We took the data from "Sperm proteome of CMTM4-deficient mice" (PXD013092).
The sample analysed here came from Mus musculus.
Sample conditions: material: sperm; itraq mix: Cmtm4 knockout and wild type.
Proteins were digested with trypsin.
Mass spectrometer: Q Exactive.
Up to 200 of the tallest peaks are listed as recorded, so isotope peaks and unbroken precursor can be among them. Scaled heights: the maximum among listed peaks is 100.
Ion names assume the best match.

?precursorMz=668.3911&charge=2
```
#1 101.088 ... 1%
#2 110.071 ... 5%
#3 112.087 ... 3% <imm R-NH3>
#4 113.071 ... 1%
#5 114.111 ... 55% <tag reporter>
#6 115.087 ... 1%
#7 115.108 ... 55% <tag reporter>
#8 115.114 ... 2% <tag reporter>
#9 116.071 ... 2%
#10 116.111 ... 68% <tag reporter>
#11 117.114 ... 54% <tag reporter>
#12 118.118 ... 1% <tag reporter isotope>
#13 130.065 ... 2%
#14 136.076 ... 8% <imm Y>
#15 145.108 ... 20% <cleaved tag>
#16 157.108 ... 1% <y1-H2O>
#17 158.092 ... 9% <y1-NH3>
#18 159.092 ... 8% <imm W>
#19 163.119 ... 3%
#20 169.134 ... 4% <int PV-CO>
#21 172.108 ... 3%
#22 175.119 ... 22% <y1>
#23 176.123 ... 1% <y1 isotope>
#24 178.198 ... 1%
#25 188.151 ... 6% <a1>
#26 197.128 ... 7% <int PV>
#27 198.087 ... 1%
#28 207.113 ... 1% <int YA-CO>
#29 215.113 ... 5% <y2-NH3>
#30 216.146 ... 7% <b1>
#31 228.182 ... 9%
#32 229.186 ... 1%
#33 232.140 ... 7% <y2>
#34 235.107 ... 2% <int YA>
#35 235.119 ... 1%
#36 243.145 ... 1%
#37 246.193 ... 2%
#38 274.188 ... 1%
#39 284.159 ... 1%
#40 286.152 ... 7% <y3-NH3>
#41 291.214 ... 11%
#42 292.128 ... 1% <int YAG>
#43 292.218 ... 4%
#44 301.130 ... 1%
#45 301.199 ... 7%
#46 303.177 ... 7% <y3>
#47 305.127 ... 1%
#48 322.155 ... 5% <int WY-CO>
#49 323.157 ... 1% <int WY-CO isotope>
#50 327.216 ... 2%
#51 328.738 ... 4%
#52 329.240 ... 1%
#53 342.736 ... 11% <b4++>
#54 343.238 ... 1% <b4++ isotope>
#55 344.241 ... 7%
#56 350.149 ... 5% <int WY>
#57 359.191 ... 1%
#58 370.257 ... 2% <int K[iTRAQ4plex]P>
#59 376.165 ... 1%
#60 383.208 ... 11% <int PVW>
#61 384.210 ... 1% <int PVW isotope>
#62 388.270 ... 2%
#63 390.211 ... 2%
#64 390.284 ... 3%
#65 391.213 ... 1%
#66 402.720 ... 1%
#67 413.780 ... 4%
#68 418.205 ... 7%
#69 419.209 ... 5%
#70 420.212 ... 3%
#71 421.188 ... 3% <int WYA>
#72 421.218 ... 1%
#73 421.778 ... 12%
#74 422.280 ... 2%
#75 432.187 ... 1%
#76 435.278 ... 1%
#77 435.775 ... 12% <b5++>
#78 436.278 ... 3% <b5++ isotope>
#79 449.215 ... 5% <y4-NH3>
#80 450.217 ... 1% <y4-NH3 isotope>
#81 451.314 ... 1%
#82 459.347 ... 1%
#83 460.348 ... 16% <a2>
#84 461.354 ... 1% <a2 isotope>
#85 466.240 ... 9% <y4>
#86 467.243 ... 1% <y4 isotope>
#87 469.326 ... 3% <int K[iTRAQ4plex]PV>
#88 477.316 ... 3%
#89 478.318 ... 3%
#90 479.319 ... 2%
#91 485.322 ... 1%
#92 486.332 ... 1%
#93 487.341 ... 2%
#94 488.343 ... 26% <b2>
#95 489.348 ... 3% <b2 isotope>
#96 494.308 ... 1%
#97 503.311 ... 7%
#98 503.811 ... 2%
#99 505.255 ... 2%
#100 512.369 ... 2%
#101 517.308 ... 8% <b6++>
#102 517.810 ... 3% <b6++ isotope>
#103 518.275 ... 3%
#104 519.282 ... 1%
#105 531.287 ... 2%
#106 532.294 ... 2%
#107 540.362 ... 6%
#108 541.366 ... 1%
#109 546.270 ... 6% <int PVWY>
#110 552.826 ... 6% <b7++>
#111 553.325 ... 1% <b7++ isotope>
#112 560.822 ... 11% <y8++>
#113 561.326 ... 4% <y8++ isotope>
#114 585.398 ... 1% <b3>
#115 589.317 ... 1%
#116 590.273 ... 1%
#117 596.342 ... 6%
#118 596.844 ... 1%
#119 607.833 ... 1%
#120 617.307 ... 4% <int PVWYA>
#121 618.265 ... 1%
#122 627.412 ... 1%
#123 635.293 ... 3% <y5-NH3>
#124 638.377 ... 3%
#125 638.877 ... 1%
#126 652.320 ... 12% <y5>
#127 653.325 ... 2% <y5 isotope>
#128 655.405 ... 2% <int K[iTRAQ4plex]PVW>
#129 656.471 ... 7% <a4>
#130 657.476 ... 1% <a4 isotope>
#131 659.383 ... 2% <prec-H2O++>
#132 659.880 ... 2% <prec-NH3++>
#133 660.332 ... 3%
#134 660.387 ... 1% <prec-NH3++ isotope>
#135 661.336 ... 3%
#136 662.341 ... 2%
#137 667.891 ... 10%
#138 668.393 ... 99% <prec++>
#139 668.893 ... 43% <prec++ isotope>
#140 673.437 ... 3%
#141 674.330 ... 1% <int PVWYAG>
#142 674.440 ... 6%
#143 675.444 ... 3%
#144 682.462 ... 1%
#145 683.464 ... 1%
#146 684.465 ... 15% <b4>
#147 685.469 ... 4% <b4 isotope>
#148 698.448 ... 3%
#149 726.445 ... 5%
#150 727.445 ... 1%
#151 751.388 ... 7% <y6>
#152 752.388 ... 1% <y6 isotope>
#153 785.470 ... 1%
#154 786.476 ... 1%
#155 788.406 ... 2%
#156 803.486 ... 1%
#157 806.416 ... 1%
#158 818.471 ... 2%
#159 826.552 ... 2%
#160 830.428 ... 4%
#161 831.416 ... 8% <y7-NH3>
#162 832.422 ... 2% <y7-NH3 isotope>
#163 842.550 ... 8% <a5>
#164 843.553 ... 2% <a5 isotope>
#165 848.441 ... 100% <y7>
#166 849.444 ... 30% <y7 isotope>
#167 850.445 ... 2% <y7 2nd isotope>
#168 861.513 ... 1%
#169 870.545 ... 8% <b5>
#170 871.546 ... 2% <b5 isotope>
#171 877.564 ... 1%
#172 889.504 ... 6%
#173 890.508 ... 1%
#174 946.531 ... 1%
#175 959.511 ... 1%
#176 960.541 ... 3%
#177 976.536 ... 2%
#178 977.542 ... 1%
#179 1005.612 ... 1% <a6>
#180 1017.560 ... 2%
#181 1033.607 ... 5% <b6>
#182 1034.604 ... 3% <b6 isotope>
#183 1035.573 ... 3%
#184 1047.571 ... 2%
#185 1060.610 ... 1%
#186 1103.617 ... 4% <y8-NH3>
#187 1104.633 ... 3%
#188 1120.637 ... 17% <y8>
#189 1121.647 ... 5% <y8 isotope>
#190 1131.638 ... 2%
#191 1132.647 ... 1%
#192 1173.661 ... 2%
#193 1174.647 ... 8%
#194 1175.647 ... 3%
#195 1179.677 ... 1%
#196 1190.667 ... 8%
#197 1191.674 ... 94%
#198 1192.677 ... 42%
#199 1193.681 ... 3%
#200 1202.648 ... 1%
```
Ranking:
* [iTRAQ4plex]-AK[iTRAQ4plex]PVWYAGR, probability 0.99
Molecular formula: C58[13C]6H98N16[15N]2O13
Calculated mass: 1334.7703 Da
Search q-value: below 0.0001
Organism: Mus musculus
Precursor neutral mass: 1334.768 Da